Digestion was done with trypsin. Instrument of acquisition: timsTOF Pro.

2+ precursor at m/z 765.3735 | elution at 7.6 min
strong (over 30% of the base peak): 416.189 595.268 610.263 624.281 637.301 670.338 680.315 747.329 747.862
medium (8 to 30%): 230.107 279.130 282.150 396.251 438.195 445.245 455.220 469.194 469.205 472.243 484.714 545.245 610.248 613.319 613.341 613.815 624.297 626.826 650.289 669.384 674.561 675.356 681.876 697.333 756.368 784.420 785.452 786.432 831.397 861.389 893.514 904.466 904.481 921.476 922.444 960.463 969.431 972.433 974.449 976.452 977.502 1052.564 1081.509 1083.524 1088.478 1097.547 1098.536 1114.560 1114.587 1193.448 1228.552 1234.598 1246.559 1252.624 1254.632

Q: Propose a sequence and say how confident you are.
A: AVIGTNNIHGHHPY
Assignment confidence: 0.99
Next best: none

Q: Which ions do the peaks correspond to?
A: y2 279.130 | y3 416.189 | y10(2+) 595.268 | y5 610.263 | b7 670.338 | y12(2+) 680.315 | y6 747.329 | precursor-18(2+) 756.368 | b10-17 960.463 | y8 974.449 | b10 977.502 | y9 1088.478 | b11-17 1097.547 | b11 1114.587 | y11-18 1228.552 | b12-17 1234.598 | y11 1246.559

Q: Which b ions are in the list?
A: b7, b10 and b11.

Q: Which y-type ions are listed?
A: y2, y3, y5, y6, y8, y9, y10, y11 and y12.